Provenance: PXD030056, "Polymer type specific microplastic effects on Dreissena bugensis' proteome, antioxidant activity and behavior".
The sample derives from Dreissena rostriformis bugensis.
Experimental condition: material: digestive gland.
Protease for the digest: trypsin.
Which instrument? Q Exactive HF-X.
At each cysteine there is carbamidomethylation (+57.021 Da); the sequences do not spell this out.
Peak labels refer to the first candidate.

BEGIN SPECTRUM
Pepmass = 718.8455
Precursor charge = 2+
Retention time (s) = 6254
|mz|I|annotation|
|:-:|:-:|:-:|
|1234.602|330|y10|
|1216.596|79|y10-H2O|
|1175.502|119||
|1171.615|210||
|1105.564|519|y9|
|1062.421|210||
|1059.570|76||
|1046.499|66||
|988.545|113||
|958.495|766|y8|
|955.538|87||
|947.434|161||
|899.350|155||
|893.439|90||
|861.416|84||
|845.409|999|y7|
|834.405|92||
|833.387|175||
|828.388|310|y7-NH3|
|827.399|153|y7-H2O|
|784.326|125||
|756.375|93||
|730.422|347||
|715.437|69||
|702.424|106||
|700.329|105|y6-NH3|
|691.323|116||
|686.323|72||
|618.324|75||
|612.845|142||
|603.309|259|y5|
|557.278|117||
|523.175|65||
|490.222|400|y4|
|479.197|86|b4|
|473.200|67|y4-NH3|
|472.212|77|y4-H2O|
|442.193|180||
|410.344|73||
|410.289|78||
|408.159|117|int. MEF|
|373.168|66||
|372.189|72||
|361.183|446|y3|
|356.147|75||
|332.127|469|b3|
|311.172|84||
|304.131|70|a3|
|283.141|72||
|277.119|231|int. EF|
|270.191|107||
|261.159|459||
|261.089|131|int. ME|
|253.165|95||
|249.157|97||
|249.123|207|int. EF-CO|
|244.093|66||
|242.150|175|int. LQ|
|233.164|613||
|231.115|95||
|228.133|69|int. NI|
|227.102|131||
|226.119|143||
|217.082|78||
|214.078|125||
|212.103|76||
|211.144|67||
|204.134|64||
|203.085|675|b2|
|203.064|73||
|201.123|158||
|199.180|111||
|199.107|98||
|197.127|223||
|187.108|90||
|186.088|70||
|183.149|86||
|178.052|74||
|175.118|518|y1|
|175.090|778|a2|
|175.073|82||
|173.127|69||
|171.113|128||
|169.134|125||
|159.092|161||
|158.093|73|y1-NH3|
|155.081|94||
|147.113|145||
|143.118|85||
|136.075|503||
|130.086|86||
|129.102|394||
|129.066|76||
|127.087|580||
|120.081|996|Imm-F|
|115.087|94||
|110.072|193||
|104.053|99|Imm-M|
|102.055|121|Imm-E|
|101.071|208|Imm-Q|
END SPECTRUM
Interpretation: AMEFLQNIEGER
How sure: high
Other contenders: nothing close
Mass error: -0.1 ppm
Matched intensity: 50%
Backbone bonds with an ion: 8 of 11
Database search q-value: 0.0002
Measured neutral mass: 1435.676 Da
Probably co-isolated: FLIYDCDNFTK, 2+, precursor 718.33. Ions: 147.11 y1, 261.16 b2, 784.33 y6, 899.35 y7, 1062.42 y8, 1175.50 y9